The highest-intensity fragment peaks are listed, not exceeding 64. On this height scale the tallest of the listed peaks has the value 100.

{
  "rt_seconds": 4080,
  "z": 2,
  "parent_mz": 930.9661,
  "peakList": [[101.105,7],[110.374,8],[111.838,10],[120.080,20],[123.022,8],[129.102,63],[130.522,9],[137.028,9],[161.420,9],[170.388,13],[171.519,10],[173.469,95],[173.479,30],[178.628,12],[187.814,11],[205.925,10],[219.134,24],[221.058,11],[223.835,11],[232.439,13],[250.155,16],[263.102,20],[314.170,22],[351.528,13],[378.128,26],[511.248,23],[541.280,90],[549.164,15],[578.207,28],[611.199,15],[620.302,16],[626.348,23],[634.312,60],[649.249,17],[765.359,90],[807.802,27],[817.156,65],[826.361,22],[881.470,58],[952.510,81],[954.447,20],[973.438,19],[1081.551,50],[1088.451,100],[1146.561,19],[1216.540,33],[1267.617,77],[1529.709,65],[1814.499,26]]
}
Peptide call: VDVKPSPSAAEADFDIVT
Reliability: fairly confident, 90%
Close rivals: none close
Formula: C82H129N19O30
Precursor error: +1.3 ppm
Explained intensity: 48%
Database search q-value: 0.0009
Taxon: Homo sapiens
Ion assignments:
imm F 120.08
y(2) 219.13
int. DF 263.10
b(3) 314.17
int. DFD 378.13
int. PSPSAA 511.25
b(11)²⁺ 541.28
b(6) 626.35
b(13)²⁺ 634.31
b(15)²⁺ 765.36
b(9) 881.47
b(10) 952.51
b(11) 1081.55
b(13) 1267.62
b(15) 1529.71

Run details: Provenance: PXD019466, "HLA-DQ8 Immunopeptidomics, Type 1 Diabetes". The sample was obtained from Homo sapiens. Sample conditions: material: B lymphoblastoid cells (EBV-transformed), HLA-DQ8 immunopurified peptides; extract: anti-HLA-DQ immunoaffinity, acid elution. Was there a digestion step? No, the peptides were measured without protease treatment. Mass spectrometer: Orbitrap Fusion.